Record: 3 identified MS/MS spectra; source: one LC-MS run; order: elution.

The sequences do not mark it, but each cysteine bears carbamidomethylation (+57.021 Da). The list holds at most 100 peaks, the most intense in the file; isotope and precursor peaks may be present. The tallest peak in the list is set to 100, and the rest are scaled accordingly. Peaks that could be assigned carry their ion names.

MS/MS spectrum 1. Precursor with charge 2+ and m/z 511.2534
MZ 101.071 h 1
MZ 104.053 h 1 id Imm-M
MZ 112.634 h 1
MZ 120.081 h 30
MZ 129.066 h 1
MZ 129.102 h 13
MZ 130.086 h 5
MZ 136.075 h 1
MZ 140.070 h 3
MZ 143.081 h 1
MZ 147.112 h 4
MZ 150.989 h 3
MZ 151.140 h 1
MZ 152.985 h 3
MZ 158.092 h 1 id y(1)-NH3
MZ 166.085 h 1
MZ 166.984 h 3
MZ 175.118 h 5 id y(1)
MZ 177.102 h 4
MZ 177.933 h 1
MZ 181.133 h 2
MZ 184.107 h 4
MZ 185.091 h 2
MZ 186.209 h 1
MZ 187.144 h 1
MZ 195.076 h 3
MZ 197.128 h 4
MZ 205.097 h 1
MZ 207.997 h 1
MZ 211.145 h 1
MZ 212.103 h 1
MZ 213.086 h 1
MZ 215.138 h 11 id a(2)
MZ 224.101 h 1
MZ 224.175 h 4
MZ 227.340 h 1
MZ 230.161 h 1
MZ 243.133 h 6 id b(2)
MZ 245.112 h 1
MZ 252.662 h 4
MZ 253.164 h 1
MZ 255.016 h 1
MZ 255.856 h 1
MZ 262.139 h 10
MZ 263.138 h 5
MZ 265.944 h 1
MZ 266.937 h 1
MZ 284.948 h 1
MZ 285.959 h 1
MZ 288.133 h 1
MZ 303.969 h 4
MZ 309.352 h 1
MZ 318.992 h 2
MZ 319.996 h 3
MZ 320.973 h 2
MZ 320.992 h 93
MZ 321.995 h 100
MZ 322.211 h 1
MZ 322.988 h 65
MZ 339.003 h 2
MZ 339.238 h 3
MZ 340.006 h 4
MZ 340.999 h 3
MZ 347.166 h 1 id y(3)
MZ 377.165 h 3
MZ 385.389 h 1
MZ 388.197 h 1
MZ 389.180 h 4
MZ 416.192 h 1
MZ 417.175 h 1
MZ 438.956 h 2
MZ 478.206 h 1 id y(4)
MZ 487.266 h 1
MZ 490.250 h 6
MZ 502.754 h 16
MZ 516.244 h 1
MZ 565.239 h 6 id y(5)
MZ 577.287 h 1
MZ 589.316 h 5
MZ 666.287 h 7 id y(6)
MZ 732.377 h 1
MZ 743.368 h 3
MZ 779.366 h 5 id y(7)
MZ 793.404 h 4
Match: ELLTSMGDR
Posterior probability: 90%
Monoisotopic mass: 1020.4910 Da | Precursor mass error: +1.2 ppm | Source protein: BMA-MLC-4, isoform a (bma-mlc-4, A0A0J9Y1P5)
Probably mixed in: QTGFVLDDK, 2+, precursor 511.76. Ions: y(1) 147.112, y(2) 262.139, y(3) 377.165, y(4) 490.250, y(5) 589.316, y(7) 793.404

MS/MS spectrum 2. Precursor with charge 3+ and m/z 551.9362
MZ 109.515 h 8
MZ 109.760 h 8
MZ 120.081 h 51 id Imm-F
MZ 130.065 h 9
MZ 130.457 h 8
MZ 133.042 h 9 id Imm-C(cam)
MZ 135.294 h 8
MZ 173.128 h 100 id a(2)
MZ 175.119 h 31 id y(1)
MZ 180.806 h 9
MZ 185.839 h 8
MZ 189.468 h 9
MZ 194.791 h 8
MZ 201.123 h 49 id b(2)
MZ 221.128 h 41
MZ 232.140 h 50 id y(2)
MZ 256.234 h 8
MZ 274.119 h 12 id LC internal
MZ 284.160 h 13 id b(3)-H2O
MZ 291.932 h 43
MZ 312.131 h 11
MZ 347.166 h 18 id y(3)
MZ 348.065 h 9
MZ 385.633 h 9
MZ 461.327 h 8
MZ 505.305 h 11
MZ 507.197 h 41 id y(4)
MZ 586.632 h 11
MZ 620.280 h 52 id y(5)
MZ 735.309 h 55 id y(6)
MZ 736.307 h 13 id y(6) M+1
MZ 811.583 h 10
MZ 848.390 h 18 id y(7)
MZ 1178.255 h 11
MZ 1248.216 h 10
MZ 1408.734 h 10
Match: SLTFGSVNLDLCDGR
Posterior probability: 99%
Monoisotopic mass: 1652.7828 Da | Precursor mass error: +2.4 ppm

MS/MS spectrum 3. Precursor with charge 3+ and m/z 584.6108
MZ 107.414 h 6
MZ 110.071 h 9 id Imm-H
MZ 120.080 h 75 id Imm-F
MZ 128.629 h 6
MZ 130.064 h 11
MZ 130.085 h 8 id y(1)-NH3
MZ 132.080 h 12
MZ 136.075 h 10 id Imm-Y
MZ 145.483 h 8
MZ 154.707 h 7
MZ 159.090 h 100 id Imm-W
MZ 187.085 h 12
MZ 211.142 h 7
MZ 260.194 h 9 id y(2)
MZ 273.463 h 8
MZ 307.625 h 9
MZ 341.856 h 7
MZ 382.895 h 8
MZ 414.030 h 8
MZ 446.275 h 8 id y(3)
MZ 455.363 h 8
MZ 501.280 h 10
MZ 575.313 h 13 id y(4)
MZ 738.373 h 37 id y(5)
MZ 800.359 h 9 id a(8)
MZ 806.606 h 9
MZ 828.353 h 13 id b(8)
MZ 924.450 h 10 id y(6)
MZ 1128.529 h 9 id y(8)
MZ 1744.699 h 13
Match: GDHNSLGFWYEWIK
Posterior probability: 90%
Monoisotopic mass: 1750.8104 Da | Precursor mass error: +0.1 ppm | Source protein: Bm6937 (Bm6937, A0A0J9YBU0)

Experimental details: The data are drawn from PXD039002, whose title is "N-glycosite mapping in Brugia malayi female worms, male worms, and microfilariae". Derived from Brugia malayi. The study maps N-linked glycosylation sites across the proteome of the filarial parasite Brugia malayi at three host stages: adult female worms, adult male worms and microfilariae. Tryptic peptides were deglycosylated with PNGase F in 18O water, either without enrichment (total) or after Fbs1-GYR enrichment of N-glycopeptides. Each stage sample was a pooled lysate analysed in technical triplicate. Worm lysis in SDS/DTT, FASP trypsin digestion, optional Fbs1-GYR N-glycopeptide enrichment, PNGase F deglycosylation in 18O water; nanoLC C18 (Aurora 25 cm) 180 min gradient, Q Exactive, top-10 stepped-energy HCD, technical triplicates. Experimental condition: material: whole worms; time: adult female; treatment: PNGase F deglycosylation in 18O water; extract: total tryptic peptides (no enrichment). Enzymatic digestion was performed using trypsin. Run on Q Exactive, fragmented with HCD.